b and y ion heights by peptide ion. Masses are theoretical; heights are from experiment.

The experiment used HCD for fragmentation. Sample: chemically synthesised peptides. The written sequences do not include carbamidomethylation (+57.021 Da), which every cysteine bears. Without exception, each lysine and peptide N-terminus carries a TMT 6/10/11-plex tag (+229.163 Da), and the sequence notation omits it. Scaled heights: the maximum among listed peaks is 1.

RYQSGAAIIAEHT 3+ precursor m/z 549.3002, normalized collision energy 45
1) 193.6393|0.02 b1 2+
2) 257.1244|0.16 y2
3) 339.2003|0.01 b3 2+
4) 382.7163|0.01 b4 2+
5) 386.1670|0.01 y3
6) 386.2713|0.03 b1
7) 411.2270|0.07 b5 2+
8) 446.7455|0.39 b6 2+
9) 457.2041|0.01 y4
10) 482.2641|1.00 b7 2+
11) 538.8062|0.50 b8 2+
12) 549.3347|0.04 b2
13) 595.3481|0.10 b9 2+
14) 630.8668|0.02 b10 2+
15) 821.4467|0.02 b5
16) 892.4838|0.08 b6
17) 963.5209|0.30 b7
18) 1076.6050|0.13 b8
19) 1189.6891|0.01 b9

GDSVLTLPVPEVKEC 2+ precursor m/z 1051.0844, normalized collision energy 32
1) 402.2186|0.40 b2
2) 489.2506|0.27 b3
3) 588.3190|0.60 b4
4) 665.3490|0.20 y3
5) 701.4031|0.53 b5
6) 764.4174|0.20 y4
7) 802.4508|0.87 b6
8) 897.5425|0.67 b13 2+
9) 915.5349|0.87 b7
10) 962.0638|0.33 b14 2+
11) 990.5128|1.00 y6
12) 1111.6560|0.33 b9
13) 1186.6339|1.00 y8
14) 1299.7180|0.20 y9
15) 1400.7656|0.13 y10
16) 1513.8497|0.07 y11

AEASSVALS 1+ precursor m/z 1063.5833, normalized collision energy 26
1) 301.2073|0.05 b1
2) 430.2499|0.13 b2
3) 501.2870|0.15 b3
4) 588.3190|0.17 b4
5) 675.3511|0.32 b5
6) 774.4195|0.68 b6
7) 845.4566|0.93 b7
8) 958.5406|1.00 b8

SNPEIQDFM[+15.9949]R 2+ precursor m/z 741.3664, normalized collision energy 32
1) 175.1190|0.31 y1
2) 317.2022|0.30 b1
3) 322.1544|0.02 y2
4) 431.2452|0.63 b2
5) 469.2228|0.35 y3
6) 657.3405|0.49 b4
7) 712.3083|0.03 y5
8) 770.4246|0.33 b5
9) 825.3923|0.04 y6
10) 898.4832|0.19 b6
11) 954.4349|0.02 y7
12) 1013.5101|1.00 b7
13) 1051.4877|0.17 y8
14) 1160.5785|0.16 b8
15) 1165.5306|0.04 y9
16) 1307.6139|0.04 b9

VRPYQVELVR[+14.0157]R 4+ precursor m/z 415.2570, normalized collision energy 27
1) 173.1215|0.02 y2 2+
2) 175.1190|0.41 y1
3) 222.6557|0.03 y3 2+
4) 243.1735|0.34 b2 2+
5) 279.1977|0.75 y4 2+
6) 329.2386|0.10 b1
7) 343.7190|0.07 y5 2+
8) 345.2357|0.06 y2
9) 373.2315|0.06 b4 2+
10) 391.8961|0.15 y9 3+
11) 393.2532|0.36 y6 2+
12) 437.2608|0.39 b5 2+
13) 443.9298|0.03 y10 3+
14) 457.2825|0.47 y7 2+
15) 485.3397|0.03 b2
16) 486.7950|0.37 b6 2+
17) 495.3031|0.62 b10 3+
18) 538.8142|0.19 y8 2+
19) 551.3163|1.00 b7 2+
20) 587.3406|0.43 y9 2+
21) 607.8584|0.26 b8 2+
22) 657.3926|0.08 b9 2+

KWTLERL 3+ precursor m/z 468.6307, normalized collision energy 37
1) 132.1019|0.12 y1
2) 288.2030|0.32 y2
3) 294.2177|0.37 b1 2+
4) 387.2574|0.20 b2 2+
5) 409.2320|0.02 y6 2+
6) 417.2456|0.12 y3
7) 437.7812|1.00 b3 2+
8) 494.3232|0.56 b4 2+
9) 530.3297|0.13 y4
10) 558.8445|0.90 b5 2+
11) 587.4281|0.03 b1
12) 631.3774|0.15 y5
13) 817.4567|0.19 y6

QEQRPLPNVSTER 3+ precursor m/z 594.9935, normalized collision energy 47
1) 175.1190|1.00 y1
2) 304.1616|0.07 y2
3) 353.1799|0.03 y6 2+
4) 358.2288|0.44 b1
5) 386.2192|0.13 b4 2+
6) 401.7063|0.03 y7 2+
7) 405.2092|0.08 y3
8) 434.7455|0.03 b5 2+
9) 487.2714|0.58 b2
10) 491.2876|0.15 b6 2+
11) 492.2412|0.20 y4
12) 539.8140|0.04 b7 2+
13) 591.3097|0.13 y5
14) 596.8354|0.36 b8 2+
15) 615.3300|0.21 b3
16) 646.3696|0.02 b9 2+
17) 648.8546|0.08 y11 2+
18) 705.3526|0.16 y6
19) 802.4053|0.56 y7
20) 915.4894|0.05 y8
21) 1012.5422|0.40 y9
22) 1192.6636|0.03 b8